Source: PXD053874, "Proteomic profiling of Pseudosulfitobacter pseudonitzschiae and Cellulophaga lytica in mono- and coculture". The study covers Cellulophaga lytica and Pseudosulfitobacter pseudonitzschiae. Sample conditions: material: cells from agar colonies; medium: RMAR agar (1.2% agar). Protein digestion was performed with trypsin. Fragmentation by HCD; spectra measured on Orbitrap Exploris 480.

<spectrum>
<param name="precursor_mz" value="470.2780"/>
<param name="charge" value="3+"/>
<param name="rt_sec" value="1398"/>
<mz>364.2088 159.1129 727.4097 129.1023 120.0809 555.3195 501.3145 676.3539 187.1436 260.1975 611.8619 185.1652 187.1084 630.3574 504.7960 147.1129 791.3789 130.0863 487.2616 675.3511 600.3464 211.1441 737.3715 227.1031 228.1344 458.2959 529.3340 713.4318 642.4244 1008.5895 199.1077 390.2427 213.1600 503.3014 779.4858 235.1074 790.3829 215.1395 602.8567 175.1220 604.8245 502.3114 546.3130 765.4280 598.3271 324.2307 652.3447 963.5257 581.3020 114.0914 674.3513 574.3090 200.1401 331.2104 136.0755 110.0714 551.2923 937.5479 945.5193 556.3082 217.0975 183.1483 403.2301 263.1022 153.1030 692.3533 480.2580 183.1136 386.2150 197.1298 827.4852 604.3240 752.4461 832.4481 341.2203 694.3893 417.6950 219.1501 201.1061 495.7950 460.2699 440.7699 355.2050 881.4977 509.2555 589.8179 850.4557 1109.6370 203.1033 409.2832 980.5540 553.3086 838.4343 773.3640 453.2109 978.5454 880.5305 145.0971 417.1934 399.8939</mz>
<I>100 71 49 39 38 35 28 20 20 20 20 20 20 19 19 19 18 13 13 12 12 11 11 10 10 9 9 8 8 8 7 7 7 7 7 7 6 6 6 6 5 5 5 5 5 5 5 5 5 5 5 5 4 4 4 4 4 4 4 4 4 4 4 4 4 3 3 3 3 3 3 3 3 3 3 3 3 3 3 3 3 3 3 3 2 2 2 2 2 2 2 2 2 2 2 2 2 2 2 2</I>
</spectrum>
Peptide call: SVITAGTHLAPTIK
Posterior probability: 99%
Competing matches: none
PTMs: none | Elemental formula: C63H109N17O19 | Error: +2.6 ppm | Matched intensity: 37% | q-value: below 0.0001 | Organism: Cellulophaga lytica | Stretches of unproven order: S1-V2, P11-T12
Fragment matches: 159.1129: a2; 129.1023: y1-18; 555.3195: y11^2+; 260.1975: y2; 611.8619: y12^2+; 187.1084: b2; 630.3574: b7; 504.7960: y10^2+; 147.1129: y1; 130.0863: y1-17; 458.2959: y4; 529.3340: y5; 642.4244: y6; 1008.5895: y10; 390.2427: y7^2+; 779.4858: y7; 602.8567: y12-18^2+; 546.3130: y11-18^2+; 110.0714: H immonium; 937.5479: y9; 495.7950: y10-18^2+; 460.2699: y9-18^2+; 440.7699: y8^2+; 1109.6370: y11; 880.5305: y8